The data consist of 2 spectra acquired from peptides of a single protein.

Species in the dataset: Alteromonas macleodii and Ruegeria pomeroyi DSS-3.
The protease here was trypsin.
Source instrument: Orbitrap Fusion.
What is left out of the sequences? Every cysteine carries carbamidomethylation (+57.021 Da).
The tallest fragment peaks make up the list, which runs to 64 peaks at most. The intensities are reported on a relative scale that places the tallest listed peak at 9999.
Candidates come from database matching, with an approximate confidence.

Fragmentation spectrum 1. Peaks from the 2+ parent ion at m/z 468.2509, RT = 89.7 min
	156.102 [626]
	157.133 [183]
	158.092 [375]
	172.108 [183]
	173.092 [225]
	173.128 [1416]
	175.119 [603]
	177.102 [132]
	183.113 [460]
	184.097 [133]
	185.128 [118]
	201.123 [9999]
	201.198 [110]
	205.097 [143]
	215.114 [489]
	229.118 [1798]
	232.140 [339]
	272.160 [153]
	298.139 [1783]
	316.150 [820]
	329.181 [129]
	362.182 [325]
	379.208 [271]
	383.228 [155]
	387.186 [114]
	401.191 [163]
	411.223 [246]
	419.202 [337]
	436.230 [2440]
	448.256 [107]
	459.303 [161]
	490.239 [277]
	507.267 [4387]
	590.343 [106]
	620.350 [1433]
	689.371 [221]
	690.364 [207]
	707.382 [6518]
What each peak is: a2 at 201.123, y7 at 707.382, y5 at 507.267, y4 at 436.230, b2 at 229.118, b3-H2O at 298.139, y6 at 620.350, b3 at 316.150, y1 at 175.119, y2-NH3 at 215.114, y1-NH3 at 158.092, y2 at 232.140, y4-NH3 at 419.202, y3-NH3 at 362.182, y5-NH3 at 490.239, y3 at 379.208, b4-H2O at 411.223, y7-H2O at 689.371, internal LA-CO at 157.133, internal SLA at 272.160, internal GF at 205.097, internal GF-CO at 177.102, internal SLAG at 329.181, internal LA at 185.128
Match: DISLAGFGR
P(correct): 99%

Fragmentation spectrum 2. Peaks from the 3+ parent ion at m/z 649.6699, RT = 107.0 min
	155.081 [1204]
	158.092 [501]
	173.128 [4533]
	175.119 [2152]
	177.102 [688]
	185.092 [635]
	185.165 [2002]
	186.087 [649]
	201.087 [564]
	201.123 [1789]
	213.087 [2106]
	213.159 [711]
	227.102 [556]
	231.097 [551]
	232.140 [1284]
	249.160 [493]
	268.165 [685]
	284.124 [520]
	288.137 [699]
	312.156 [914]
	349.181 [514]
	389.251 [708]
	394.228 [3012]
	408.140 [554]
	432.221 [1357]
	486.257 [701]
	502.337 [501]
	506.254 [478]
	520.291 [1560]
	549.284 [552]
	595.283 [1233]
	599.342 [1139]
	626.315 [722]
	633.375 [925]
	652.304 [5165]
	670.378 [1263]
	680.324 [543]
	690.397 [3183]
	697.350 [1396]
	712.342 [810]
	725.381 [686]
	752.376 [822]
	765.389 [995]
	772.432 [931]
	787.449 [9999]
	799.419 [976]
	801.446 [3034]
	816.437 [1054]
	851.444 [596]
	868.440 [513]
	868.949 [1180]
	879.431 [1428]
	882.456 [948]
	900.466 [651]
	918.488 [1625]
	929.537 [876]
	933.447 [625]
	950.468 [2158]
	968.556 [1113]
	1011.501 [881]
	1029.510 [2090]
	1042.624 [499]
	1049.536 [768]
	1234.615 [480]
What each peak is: y7 at 787.449, y6 at 690.397, y7++ at 394.228, y1 at 175.119, b9 at 1029.510, y8 at 918.488, y4 at 520.291, b6 at 670.378, b5 at 599.342, b7 at 799.419, b8-H2O at 882.456, y5 at 633.375, b9-H2O at 1011.501, y3 at 389.251, b4 at 486.257, internal PGL at 268.165, b8 at 900.466, y1-NH3 at 158.092, b9-H2O++ at 506.254
Match: KELDIAETEMPGLMTLR
P(correct): 99%
Further peaks fit a co-eluting peptide: TVPDVSLNAVANLGYAEGR, charge 3, m/z 649.34; its peaks: b2 at 201.123, y2 at 232.140, y4 at 432.221, y5 at 595.283, y6 at 652.304, y7 at 765.389, y8 at 879.431, y9 at 950.468, y10 at 1049.536, y12 at 1234.615

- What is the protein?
  Adenosylhomocysteinase (ahcY, Q5LLR0, Ruegeria pomeroyi).

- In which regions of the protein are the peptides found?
  DISLAGFGR (9-17), KELDIAETEMPGLMTLR (18-34).

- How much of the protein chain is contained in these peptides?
  The sequence coverage is 26 of 462 residues, equal to 6%.